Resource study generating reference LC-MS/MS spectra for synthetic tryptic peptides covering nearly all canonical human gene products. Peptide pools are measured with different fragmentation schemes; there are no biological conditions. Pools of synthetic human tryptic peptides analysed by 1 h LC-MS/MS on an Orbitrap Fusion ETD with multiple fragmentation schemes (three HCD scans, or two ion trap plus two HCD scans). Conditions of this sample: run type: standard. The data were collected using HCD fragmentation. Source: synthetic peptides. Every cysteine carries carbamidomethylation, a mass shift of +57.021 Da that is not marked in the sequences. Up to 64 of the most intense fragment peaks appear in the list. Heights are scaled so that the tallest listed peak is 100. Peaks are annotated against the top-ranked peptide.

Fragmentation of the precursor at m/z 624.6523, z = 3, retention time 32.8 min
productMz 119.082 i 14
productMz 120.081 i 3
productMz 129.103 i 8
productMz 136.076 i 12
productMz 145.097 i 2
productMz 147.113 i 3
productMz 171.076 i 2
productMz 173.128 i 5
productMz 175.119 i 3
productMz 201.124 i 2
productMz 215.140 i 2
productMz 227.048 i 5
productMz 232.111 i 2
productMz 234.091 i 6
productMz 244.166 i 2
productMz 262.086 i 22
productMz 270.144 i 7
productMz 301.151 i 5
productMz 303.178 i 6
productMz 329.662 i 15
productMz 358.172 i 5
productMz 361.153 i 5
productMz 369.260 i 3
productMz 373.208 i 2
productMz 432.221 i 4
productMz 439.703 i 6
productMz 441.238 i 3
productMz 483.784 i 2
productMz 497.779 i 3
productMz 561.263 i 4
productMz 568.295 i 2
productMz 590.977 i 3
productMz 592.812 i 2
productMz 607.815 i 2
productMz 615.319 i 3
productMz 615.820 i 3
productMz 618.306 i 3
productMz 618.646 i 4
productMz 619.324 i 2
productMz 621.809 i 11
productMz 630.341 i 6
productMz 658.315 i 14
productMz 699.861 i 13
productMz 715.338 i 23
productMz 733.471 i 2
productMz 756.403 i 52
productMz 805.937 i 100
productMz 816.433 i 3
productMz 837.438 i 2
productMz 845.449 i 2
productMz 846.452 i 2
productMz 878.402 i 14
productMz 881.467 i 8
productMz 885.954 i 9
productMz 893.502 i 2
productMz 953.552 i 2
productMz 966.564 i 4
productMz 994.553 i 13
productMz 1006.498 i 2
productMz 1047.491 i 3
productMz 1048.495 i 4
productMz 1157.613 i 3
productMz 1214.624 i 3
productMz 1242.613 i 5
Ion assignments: imm Y at 136.076; y1 at 175.119; a2 at 234.091; b2 at 262.086; y2 at 303.178; y5^2 at 329.662; y6^2 at 358.172; b3 at 361.153; int VLR at 369.260; y3 at 432.221; y7^2 at 439.703; b8^2 at 441.238; b9^2 at 497.779; y4 at 561.263; prec-18^3 at 618.646; y11^2 at 621.809; b5 at 630.341; y5 at 658.315; y12^2 at 699.861; y6 at 715.338; y13^2 at 756.403; y14^2 at 805.937; y7 at 878.402; b8 at 881.467; y15^2 at 885.954; b9 at 994.553; b10 at 1157.613; y11 at 1242.613
Call: TCVLRPPGIYGPEEQR
ID confidence: 99%
Modifications: only the fixed ones | Monoisotopic mass: 1870.9360 Da | Error: -0.5 ppm | Neutral mass: 1870.935 Da | Residues whose order the peaks leave open: P6-G8